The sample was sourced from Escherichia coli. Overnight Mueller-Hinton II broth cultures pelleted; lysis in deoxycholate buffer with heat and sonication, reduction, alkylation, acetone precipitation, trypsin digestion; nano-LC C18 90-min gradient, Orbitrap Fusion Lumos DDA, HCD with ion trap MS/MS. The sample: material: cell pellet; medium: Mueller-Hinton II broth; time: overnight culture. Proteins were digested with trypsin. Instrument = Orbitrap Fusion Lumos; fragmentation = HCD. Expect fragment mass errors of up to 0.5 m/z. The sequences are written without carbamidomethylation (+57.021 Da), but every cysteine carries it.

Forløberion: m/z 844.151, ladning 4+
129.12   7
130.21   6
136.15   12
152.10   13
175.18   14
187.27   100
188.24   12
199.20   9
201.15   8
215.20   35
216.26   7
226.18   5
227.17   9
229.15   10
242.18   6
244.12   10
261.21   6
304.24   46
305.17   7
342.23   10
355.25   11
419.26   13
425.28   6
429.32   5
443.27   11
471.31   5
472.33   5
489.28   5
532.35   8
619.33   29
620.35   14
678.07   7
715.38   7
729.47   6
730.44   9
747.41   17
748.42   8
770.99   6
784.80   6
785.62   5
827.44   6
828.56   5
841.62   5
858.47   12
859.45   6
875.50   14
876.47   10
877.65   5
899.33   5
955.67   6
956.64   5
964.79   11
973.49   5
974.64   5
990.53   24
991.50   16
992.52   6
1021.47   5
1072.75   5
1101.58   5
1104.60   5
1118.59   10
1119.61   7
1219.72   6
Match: TIIDIMEMYHALHVSWSN[+0.9840]LQDQQSIDER [low, 55%] or TIIDIMEMYHALHVSWSNLQDQ[+0.9840]QSIDER [very low, 15%] or TIIDIMEMYHALHVSWSNLQ[+0.9840]DQQSIDER [very low, 10%] or TIIDIMEMYHALHVSWSNLQDQQSIDER as its M+1 isotope [very low, 10%]
Precursor neutral mass: 3372.575 Da
Peak identities for the leading candidate: 175.18 is y1, 304.24 is y2, 419.26 is y3, 532.35 is y4, 619.33 is y5, 747.41 is y6, 875.50 is y7, 990.53 is y8, 1118.59 is y9, 215.20 is b2, 443.27 is b4, 729.47 is y6-H2O, 730.44 is y6-NH3, 858.47 is y7-NH3, 973.49 is y8-NH3, 1101.58 is y9-NH3, 425.28 is b4-H2O, 187.27 is a2, 136.15 is Imm-Y, 620.35 is y5 13C, 748.42 is y6 13C, 859.45 is y7-NH3 13C, 876.47 is y7 13C, 991.50 is y8 13C